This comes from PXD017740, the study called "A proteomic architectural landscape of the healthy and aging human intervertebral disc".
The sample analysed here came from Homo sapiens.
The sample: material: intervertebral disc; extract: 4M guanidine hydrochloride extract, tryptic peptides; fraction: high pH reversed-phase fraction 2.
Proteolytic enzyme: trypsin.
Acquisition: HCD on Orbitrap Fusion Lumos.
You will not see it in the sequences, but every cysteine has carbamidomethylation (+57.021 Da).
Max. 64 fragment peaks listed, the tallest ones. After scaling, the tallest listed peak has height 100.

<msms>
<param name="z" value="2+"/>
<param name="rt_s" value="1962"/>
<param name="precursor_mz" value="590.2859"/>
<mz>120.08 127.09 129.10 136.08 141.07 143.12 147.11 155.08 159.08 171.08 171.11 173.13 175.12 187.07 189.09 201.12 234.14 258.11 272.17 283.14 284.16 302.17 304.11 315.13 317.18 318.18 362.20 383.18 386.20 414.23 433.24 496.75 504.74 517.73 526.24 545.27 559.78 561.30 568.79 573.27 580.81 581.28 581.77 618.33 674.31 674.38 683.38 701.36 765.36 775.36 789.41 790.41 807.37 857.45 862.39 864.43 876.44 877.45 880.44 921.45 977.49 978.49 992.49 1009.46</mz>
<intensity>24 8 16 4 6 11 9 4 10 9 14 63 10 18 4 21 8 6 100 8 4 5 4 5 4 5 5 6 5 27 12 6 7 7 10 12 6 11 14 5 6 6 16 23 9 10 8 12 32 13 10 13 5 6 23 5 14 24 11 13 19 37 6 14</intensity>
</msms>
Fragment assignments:
- imm F, 120.08
- a2, 143.12
- b2, 171.11
- y1, 175.12
- y2, 272.17
- b3, 318.18
- y5, 545.27
- parent-H2O^2, 581.28
- parent-NH3^2, 581.77
- y6, 674.31
- y7, 775.36
- y8, 862.39
- y9, 1009.46
Assignment: VAFSTESADPR
Conf.: almost certain
Competing matches: none close
Elemental formula: C50H78N14O19; Theoretical neutral mass: 1178.5568 Da; Error: +0.4 ppm; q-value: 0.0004; Neutral mass: 1178.557 Da; Order not shown by the fragments: V1-A2, S7-D9